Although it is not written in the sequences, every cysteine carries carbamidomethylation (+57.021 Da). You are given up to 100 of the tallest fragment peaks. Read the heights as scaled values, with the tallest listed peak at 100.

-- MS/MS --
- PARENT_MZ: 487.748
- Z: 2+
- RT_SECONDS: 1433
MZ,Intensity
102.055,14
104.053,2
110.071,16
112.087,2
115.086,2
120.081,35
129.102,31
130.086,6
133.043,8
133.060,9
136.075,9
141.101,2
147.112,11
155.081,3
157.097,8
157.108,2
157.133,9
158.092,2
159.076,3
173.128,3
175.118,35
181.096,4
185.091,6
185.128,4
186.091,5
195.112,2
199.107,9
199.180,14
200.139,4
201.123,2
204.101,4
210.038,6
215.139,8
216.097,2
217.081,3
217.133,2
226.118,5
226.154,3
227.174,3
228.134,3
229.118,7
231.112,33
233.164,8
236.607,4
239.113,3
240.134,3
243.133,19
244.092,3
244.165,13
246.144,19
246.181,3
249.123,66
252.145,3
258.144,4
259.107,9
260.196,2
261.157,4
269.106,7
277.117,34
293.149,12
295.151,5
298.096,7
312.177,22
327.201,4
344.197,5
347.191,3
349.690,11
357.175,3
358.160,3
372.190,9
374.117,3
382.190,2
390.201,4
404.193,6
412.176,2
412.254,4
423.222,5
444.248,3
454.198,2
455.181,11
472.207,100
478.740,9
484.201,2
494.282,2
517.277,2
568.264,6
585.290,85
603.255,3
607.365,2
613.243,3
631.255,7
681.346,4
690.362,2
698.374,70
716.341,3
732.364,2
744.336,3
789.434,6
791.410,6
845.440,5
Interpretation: EFLICHR
Confidence: 99%
Modified residues: only the fixed ones
Formula: C43H67N13O11S
Monoisotopic mass: 973.4804 Da
Explained intensity: 62%
Bond coverage: 6 of 6
Assignments:
y1 +R	175.118
y2 +H	312.177
y3 +C	472.207
y4 +I	585.290
y4^2	293.149
y5 +L	698.374
y5^2	349.690
y6 +F	845.440
y6^2	423.222
b2 +EF	277.117
b3 +L	390.201
y1-H2O	157.108
y1-NH3	158.092
y2-NH3	295.151
y3-H2O	454.198
y3-NH3	455.181
y4-NH3	568.264
y5-NH3	681.346
b2-H2O	259.107
b3-H2O	372.190
a1	102.055
a2	249.123
precursor-H2O^2	478.740
internal LI-CO	199.180
internal LI	227.174
internal FL-CO	233.164
internal FL	261.157
internal CH	298.096
imm(H)	110.071
imm(R-NH3)	112.087
imm(F)	120.081
imm(C(cam))	133.043

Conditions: Species: Actinia fragacea. Proteolytic enzyme: trypsin. The mass spectrometer used for acquisition was Q Exactive HF.